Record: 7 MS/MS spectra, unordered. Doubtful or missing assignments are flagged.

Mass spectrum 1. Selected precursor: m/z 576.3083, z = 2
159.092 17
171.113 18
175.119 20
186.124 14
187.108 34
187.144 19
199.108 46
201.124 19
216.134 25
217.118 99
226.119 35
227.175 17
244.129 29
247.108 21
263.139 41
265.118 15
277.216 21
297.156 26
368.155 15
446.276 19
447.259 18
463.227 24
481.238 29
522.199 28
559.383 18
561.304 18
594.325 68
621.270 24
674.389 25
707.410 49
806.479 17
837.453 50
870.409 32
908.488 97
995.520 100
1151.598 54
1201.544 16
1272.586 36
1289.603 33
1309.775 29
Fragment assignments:
- 446.276: y3
- 561.304: y4
- 674.389: y5
- 837.453: y6
- 908.488: y7
- 995.520: y8
- 244.129: b2
- 226.119: b2-H2O
- 297.156: b3-H2O
- 216.134: a2
- 159.092: W immonium
Suggested sequence: [Carbamidomethyl]-VSAYIDWIK (85%)
PTMs: carbamidomethylation on the N-terminus
Formula: C55H82N12O15
Error: -0.2 ppm
Cleavages seen: 6 of 8
Source protein: Chymotrypsin-C (Ctrc, Q3SYP2)
Protein positions: 255-263
Precursor neutral mass: 1150.602 Da

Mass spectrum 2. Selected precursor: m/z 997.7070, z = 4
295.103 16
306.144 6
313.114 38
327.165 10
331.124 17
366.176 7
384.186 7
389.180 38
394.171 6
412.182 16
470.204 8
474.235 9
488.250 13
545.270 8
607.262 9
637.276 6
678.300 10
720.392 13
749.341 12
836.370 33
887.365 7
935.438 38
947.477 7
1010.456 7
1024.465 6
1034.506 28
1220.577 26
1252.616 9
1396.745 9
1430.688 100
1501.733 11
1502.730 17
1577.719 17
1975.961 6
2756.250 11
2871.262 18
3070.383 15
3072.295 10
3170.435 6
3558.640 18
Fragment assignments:
- 470.204: y3
- 607.262: y4
- 678.300: y5
- 749.341: y6
- 836.370: y7
- 935.438: y8
- 1034.506: y9
- 1220.577: y10
- 1577.719: y13
- 2756.250: y24
- 2871.262: y25
- 1024.465: y27³⁺
- 3170.435: y28
- 3558.640: y31
- 331.124: b3
- 313.114: b3-H2O
- 412.182: b4-H2O
- 389.180: int(PYQ)
- 488.250: int(VPYQ)
Suggested sequence: ENSVPYQVSLN[Deamidated]SGYHFC[Carbamidomethyl]GGSLINDQWVVSAAHC[Carbamidomethyl]YK (60%); ENSVPYQ[Deamidated]VSLNSGYHFC[Carbamidomethyl]GGSLINDQWVVSAAHC[Carbamidomethyl]YK (15%)
Precursor neutral mass: 3986.799 Da

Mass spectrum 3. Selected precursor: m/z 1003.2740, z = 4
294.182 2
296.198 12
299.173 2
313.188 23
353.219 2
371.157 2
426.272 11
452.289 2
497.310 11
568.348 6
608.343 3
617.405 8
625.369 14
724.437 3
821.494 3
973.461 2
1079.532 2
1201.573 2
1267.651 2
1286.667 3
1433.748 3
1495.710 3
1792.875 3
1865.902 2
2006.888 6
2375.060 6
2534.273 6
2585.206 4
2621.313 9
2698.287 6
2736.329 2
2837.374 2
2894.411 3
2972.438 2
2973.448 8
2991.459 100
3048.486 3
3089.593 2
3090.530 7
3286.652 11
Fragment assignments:
- 294.182: y2
- 617.405: y5
- 1433.748: y12
- 2534.273: y22
- 1267.651: y22²⁺
- 2621.313: y23
- 2736.329: y24
- 2837.374: y25
- 2894.411: y26
- 2991.459: y27
- 3090.530: y28
- 3286.652: y30
- 313.188: b3
- 426.272: b4
- 497.310: b5
- 568.348: b6
- 625.369: b7
- 724.437: b8
- 821.494: b9
- 2973.448: y27-H2O
- 296.198: int(VPV)
- 299.173: int(AAGV)
- 353.219: int(GVPV)
- 371.157: int(PGTD)
Suggested sequence: [Carbamidomethyl]-AIAIAAGVPVVPGTDSPISSLHEAHEFSNTYGFPIIFK (40%)
Precursor neutral mass: 4009.067 Da

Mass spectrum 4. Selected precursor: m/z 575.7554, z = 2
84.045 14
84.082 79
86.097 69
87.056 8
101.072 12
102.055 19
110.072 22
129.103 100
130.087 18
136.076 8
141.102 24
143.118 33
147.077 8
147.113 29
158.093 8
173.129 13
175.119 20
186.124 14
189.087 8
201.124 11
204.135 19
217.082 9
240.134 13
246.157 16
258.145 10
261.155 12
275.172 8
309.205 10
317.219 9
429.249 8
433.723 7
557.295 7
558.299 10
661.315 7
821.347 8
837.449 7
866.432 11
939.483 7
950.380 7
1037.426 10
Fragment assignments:
- 147.113: y1
- 661.315: y5
- 821.347: y6
- 1037.426: y8
- 201.124: b2
- 129.103: y1-H2O
- 130.087: y1-NH3
- 173.129: a2
- 84.045: E-H2O immonium
- 84.082: K-NH3 immonium
- 86.097: L/I immonium
- 101.072: Q immonium
- 102.055: E immonium
Suggested sequence: LSEC[Carbamidomethyl]EE[Carbamidomethyl]QAK (20%); LSEC[Carbamidomethyl]E[Carbamidomethyl]EQAK (20%)
Precursor neutral mass: 1149.496 Da

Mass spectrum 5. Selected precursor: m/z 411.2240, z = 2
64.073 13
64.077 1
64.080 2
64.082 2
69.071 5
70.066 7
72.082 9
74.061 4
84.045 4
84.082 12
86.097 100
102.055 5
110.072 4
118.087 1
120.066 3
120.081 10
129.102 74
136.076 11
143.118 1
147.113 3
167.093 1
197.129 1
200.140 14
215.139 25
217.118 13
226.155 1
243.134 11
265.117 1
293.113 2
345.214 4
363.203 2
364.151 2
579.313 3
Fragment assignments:
- 120.066: y1
- 217.118: y2
- 345.214: y3
- 579.313: y5
- 243.134: b2
- 102.055: y1-H2O
- 215.139: a2
- 200.140: int(AK)
- 226.155: int(KP)
- 265.117: int(EY-CO)
- 293.113: int(EY)
- 363.203: int(YAK)
- 364.151: int(EYA)
- 70.066: P immonium
- 74.061: T immonium
- 84.045: E-H2O immonium
- 84.082: K-NH3 immonium
- 86.097: L/I immonium
- 136.076: Y immonium
Suggested sequence: IEYAKPT (40%)
Precursor neutral mass: 820.433 Da

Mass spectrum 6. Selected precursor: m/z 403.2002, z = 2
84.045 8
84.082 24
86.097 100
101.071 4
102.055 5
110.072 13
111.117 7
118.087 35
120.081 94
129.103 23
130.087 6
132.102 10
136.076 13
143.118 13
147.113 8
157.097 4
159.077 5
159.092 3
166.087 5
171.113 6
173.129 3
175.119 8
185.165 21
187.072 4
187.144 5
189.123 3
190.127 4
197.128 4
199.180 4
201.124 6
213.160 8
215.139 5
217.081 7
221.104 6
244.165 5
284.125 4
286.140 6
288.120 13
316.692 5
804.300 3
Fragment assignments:
- 118.087: y1
- 217.081: b2
- 288.120: b3
Suggested sequence: TDAVDSVV (30%)
Precursor neutral mass: 804.386 Da

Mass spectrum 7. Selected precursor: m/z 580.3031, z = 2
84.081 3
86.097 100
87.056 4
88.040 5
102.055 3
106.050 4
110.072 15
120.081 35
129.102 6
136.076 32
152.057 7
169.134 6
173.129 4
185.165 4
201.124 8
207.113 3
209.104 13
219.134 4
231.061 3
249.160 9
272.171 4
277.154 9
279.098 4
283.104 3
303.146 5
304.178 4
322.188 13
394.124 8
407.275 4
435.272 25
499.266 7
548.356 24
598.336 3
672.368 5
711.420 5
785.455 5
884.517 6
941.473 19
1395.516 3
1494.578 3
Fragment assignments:
- 106.050: y1
- 219.134: y2
- 209.104: b2
- 322.188: b3
- 435.272: b4
- 548.356: b5
- 711.420: b6
- 941.473: b8
- 88.040: y1-H2O
- 201.124: y2-H2O
- 304.178: b3-H2O
- 407.275: a4
- 231.061: int(DD)
- 249.160: int(IY-CO)
- 277.154: int(IY)
- 279.098: int(YD)
- 394.124: int(YDD)
- 86.097: L/I immonium
- 110.072: H immonium
- 136.076: Y immonium
Suggested sequence: HALIIYDDLS (99%)
PTMs: none
Formula: C53H82N12O17
Error: -0.4 ppm
Cleavages seen: 7 of 9
Precursor neutral mass: 1158.592 Da

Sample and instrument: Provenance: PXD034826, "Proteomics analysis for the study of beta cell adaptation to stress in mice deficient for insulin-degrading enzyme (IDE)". This sample is of Mus musculus origin. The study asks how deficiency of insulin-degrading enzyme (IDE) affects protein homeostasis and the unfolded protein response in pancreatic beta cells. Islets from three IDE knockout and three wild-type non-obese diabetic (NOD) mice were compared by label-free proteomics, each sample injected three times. The digestion used trypsin. Mass spectrometer: timsTOF. Note that fragments of known charge are reported as if singly charged.